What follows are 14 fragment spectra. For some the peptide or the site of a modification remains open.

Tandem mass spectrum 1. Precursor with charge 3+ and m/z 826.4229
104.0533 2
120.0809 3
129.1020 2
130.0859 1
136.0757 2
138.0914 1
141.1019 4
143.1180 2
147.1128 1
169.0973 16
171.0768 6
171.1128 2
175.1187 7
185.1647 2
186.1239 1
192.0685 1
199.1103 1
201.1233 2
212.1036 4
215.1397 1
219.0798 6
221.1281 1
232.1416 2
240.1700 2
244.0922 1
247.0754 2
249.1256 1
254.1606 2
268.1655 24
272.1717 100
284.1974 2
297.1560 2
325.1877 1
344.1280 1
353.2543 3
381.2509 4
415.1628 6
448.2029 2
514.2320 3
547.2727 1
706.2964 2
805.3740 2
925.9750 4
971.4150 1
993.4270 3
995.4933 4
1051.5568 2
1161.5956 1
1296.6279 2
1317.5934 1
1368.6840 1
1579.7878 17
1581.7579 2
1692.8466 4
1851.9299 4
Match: DMPAVLPEGLVIGC[+71.0371]IPEREDPR [90%]
Peak annotations:
imm M	104.0533
int PA-CO	141.1019
int AV-CO	143.1180
int PA	169.0973
int AV	171.1128
y1	175.1187
a2	219.0798
b2	247.0754
y2-H2O	254.1606
int PAV	268.1655
y2	272.1717
int AVL	284.1974
b3	344.1280
int PAVL	381.2509
b4	415.1628
b5	514.2320
y16^2	925.9750

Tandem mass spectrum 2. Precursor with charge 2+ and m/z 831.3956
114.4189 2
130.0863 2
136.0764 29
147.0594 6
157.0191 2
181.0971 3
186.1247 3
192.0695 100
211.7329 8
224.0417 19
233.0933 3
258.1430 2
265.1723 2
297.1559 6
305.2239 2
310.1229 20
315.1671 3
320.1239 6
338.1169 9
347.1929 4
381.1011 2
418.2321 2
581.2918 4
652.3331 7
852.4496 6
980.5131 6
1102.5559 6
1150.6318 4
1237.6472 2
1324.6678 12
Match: YC[+71.0371]SSGLQSIAYAAEK [90%]
Peak annotations:
y1-NH3	130.0863
imm Y	136.0764
y2-H2O	258.1430
a2	310.1229
b2	338.1169
y3	347.1929
y4	418.2321
y5	581.2918
y6	652.3331
y8	852.4496
y9	980.5131
y11	1150.6318
y12	1237.6472
y13	1324.6678

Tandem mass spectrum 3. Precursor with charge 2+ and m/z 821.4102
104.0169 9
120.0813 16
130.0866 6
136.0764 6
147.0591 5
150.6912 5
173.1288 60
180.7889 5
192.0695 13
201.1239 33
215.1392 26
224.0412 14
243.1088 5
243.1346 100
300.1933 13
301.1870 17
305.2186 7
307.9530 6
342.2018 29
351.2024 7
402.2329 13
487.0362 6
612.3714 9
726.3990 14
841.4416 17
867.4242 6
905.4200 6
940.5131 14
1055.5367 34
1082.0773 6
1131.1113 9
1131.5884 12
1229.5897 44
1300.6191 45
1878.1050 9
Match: LEVAC[+71.0371]DVDNPLTGPK [90%]
Peak annotations:
y1-NH3	130.0866
a2	215.1392
b2	243.1346
y3	301.1870
b3	342.2018
y4	402.2329
y6	612.3714
y8	841.4416
y9	940.5131
y10	1055.5367
y11	1229.5897
y12	1300.6191

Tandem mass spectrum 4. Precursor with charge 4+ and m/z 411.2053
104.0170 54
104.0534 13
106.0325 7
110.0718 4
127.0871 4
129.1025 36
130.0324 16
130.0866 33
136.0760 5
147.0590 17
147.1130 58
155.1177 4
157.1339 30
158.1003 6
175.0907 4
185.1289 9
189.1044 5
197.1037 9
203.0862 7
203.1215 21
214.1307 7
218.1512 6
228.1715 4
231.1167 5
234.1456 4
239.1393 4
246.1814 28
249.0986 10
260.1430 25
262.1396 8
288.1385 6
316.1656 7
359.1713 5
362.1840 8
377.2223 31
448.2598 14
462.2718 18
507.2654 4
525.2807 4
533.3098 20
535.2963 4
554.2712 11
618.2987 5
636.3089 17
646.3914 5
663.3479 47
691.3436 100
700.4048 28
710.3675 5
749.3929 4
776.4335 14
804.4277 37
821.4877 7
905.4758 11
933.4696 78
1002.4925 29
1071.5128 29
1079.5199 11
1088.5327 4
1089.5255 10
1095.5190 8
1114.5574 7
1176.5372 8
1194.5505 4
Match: GRPGWHIEC[+71.0371]SAMVK [90%]
Peak annotations:
imm M	104.0534
imm H	110.0718
y1-H2O	129.1025
y1-NH3	130.0866
y1	147.1130
int AM-CO	175.0907
b2-NH3	197.1037
int AM	203.0862
b2	214.1307
y2-H2O	228.1715
b6^3	231.1167
y2	246.1814
y3	377.2223
y4	448.2598
y5	535.2963
a6	663.3479
b6	691.3436
a7	776.4335
b7	804.4277
a8	905.4758
b8	933.4696
y9	1088.5327
b10-H2O	1176.5372
b10	1194.5505

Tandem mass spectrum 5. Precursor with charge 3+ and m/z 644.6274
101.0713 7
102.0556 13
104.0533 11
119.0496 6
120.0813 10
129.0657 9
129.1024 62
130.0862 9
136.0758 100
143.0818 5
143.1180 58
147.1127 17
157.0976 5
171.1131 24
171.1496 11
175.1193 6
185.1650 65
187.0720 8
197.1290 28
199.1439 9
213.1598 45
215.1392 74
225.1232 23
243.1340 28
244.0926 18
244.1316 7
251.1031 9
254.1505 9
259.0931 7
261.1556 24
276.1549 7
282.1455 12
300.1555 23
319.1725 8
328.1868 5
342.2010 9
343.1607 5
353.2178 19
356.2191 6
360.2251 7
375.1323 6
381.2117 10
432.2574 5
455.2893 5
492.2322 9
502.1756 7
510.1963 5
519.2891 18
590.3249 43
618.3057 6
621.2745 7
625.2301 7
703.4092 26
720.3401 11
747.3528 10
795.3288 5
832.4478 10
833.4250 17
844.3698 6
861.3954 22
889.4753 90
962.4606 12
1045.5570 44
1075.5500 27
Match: AVYSMQDYINEEEVNK [99%]
Peak annotations:
imm Q	101.0713
imm E	102.0556
imm M	104.0533
y1-H2O	129.1024
y1-NH3	130.0862
imm Y	136.0758
a2	143.1180
y1	147.1127
b2	171.1131
y2-NH3	244.1316
y2	261.1556
int EVN	343.1607
y3	360.2251
int MQD	375.1323
int NEEE	502.1756
y5	618.3057
y6	747.3528
b7	795.3288
y7-NH3	844.3698
y7	861.3954

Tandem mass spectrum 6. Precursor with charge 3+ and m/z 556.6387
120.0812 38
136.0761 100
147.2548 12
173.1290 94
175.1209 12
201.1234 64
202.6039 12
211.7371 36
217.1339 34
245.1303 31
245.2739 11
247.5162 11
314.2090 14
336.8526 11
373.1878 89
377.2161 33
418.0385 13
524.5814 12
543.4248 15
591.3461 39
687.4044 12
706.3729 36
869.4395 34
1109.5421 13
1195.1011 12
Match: SLLPFQIYDTLTTR [99%]
Peak annotations:
imm F	120.0812
imm Y	136.0761
a2	173.1290
y1	175.1209
b2	201.1234
int PF-CO	217.1339
int PF	245.1303
b3	314.2090
int PFQ	373.1878
y3	377.2161
y5	591.3461
y6	706.3729
y7	869.4395

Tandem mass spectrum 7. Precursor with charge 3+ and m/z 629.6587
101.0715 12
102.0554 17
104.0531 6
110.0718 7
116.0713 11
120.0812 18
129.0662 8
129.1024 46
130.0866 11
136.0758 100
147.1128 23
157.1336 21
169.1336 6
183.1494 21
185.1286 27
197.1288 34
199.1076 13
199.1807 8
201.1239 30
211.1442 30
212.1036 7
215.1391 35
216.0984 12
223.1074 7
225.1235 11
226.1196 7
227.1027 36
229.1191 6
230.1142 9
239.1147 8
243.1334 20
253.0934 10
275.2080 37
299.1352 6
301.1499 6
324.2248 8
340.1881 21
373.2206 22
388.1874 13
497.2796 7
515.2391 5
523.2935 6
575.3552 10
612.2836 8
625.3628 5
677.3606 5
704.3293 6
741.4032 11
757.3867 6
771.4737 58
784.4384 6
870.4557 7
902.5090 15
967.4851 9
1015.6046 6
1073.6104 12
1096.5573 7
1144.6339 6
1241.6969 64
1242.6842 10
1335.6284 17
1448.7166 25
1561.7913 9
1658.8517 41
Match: DIPLISSMGAANKTDPTR [90%]
Peak annotations:
imm M	104.0531
a2	201.1239
b2	229.1191
y3	373.2206
b10-H2O	967.4851
y13	1335.6284
y14	1448.7166
y15	1561.7913
y16	1658.8517

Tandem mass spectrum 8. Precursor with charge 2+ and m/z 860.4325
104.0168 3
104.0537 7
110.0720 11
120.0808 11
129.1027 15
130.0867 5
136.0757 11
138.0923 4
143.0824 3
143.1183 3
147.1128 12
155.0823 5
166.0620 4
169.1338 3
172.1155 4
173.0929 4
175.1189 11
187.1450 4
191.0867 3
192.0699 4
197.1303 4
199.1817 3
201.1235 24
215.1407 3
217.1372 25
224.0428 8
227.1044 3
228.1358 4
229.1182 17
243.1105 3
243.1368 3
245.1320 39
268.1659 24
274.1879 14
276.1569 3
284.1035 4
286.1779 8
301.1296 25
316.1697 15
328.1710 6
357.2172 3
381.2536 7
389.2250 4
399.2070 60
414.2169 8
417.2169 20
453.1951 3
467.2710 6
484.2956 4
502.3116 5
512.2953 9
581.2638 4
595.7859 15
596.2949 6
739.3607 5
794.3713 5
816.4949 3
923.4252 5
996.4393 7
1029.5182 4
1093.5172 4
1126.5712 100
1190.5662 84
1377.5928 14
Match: MLATIPGLENVQM(ox)MR [60%] or MLATIPGLENVQMM(ox)R [40%]
Same sequence; the site is what is uncertain.
Peak annotations for the first candidate:
imm M	104.0537
int PG	155.0823
int AT	173.0929
y1	175.1189
int TI-CO	187.1450
int TI-H2O	197.1303
int TI	215.1407
a2	217.1372
int VQ	228.1358
b2	245.1320
int IPG	268.1659
int LAT	286.1779
b3	316.1697
a4	389.2250
b4-H2O	399.2070
b4	417.2169
y3	453.1951
b5-H2O	512.2953
y10^2	595.7859
y6	794.3713
y9-CH4SO	1029.5182
y9	1093.5172
y10-CH4SO	1126.5712
y10	1190.5662

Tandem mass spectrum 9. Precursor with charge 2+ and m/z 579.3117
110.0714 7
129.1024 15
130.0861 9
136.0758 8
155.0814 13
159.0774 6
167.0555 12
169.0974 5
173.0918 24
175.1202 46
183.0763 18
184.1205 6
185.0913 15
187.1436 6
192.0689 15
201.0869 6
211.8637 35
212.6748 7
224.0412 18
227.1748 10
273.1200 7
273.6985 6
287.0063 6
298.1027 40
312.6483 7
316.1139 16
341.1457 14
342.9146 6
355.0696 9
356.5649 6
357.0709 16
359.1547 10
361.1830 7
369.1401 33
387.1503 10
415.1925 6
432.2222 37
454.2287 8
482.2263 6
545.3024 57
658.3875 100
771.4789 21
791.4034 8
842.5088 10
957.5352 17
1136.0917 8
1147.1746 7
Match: EADAIIIAADR [99%]
Peak annotations:
a2	173.0918
y1	175.1202
b2-H2O	183.0763
b2	201.0869
int II	227.1748
y2-NH3	273.1200
b3-H2O	298.1027
b3	316.1139
a4	359.1547
y3	361.1830
b4-H2O	369.1401
b4	387.1503
y4-NH3	415.1925
y4	432.2222
b5-H2O	482.2263
y5	545.3024
y6	658.3875
y7	771.4789
y8	842.5088
y9	957.5352

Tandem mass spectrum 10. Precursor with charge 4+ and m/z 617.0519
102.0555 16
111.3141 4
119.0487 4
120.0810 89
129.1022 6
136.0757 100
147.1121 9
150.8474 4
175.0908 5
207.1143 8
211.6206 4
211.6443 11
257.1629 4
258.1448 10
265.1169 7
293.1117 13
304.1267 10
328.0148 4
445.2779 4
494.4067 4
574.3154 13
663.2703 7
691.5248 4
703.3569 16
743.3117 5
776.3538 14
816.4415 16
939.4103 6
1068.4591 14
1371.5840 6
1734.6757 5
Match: EDRDFLYEYASFLLEEGLQK [90%]
Peak annotations:
a1	102.0555
imm F	120.0810
y1-H2O	129.1022
imm Y	136.0757
y1	147.1121
y2-NH3	258.1448
int YE-CO	265.1169
int YE	293.1117
y4	445.2779
y5	574.3154
b5	663.2703
y6	703.3569
b6	776.3538
y7	816.4415
b7	939.4103
b8	1068.4591
b11-H2O	1371.5840

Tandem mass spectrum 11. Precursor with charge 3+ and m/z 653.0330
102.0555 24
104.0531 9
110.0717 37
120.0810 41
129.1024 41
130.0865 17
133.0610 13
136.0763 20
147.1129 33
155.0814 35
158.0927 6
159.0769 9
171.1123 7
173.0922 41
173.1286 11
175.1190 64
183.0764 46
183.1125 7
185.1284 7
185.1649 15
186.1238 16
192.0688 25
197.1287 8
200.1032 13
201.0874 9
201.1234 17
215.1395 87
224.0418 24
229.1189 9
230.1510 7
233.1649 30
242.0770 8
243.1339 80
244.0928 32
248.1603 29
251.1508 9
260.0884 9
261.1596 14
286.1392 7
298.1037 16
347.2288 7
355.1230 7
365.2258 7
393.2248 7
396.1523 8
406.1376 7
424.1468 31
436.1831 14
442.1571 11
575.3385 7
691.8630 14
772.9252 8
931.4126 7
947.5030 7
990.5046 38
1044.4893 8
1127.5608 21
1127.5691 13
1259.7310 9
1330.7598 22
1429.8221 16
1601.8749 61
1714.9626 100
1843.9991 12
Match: LEIGDVAFITENRKPVR [99%]
Peak annotations:
imm E	102.0555
imm F	120.0810
y1-NH3	158.0927
y1	175.1190
y3^2	186.1238
a2	215.1395
b2	243.1339
int IGD	286.1392
y13^2	772.9252
y10	1259.7310
y11	1330.7598
y12	1429.8221
y14	1601.8749
y15	1714.9626
y16	1843.9991

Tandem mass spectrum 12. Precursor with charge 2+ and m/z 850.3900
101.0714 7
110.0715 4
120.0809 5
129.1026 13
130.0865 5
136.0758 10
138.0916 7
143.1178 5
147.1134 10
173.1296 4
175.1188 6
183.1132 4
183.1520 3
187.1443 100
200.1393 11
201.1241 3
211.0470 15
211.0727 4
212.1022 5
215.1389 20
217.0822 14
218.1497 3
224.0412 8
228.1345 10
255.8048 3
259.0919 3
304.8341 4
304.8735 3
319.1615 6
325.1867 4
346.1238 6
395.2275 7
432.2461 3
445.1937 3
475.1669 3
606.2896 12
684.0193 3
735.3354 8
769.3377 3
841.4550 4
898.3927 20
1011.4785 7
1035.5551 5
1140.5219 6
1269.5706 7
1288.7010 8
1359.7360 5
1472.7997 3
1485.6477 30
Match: TISEEELYEC[+71.0371]LGDK [90%]
Peak annotations:
y1-H2O	129.1026
y1-NH3	130.0865
imm Y	136.0758
y1	147.1134
int IS-CO	173.1296
int IS-H2O	183.1132
a2	187.1443
int IS	201.1241
b2	215.1389
int SE	217.0822
int EE	259.0919
y3	319.1615
int SEE	346.1238
y4	432.2461
int SEEE	475.1669
y5	606.2896
y6	735.3354
y7	898.3927
y8	1011.4785
y9	1140.5219
y10	1269.5706
y12	1485.6477

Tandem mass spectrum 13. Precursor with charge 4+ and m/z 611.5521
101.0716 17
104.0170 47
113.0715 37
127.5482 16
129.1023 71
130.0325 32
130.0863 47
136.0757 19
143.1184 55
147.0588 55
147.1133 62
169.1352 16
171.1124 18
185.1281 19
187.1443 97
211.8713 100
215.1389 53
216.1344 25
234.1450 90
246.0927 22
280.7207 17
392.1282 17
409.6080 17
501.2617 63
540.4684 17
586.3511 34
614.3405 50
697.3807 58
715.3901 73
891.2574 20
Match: MRVNITLAC[+71.0371]TEC[+71.0371]GERNYISK [90%]
Peak annotations:
y1-H2O	129.1023
y1-NH3	130.0863
imm Y	136.0757
y1	147.1133
y2-H2O	216.1344
y2	234.1450
b4	501.2617
a5	586.3511
b5	614.3405
b6-H2O	697.3807
b6	715.3901

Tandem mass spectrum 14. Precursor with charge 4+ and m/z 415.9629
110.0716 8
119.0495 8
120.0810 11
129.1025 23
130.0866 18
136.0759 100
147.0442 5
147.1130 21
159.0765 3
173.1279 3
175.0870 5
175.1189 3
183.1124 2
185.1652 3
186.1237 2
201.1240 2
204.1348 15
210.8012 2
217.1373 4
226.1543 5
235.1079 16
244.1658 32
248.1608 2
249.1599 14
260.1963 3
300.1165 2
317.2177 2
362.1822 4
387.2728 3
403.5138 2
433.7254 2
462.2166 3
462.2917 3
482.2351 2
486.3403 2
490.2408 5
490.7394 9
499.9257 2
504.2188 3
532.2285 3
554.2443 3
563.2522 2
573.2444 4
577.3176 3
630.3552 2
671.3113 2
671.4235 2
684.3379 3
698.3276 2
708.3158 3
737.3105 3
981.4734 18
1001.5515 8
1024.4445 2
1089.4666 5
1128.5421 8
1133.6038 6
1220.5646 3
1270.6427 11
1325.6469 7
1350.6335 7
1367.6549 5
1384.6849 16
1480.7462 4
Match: YLNGERVDHDTTIK [99%]
Peak annotations:
imm H	110.0716
y1-H2O	129.1025
y1-NH3	130.0866
imm Y	136.0759
y1	147.1130
a2	249.1599
y2	260.1963
b9^3	362.1822
y4	462.2917
y13^3	499.9257
y5	577.3176
y12-NH3^2	684.3379
y11	1270.6427
y12-NH3	1367.6549
y12	1384.6849
y13-NH3	1480.7462

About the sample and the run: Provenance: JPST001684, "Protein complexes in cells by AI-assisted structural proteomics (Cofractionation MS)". Biological source: Bacillus subtilis subsp. subtilis str. 168. Digestion protease: trypsin. The spectra were recorded on Q Exactive.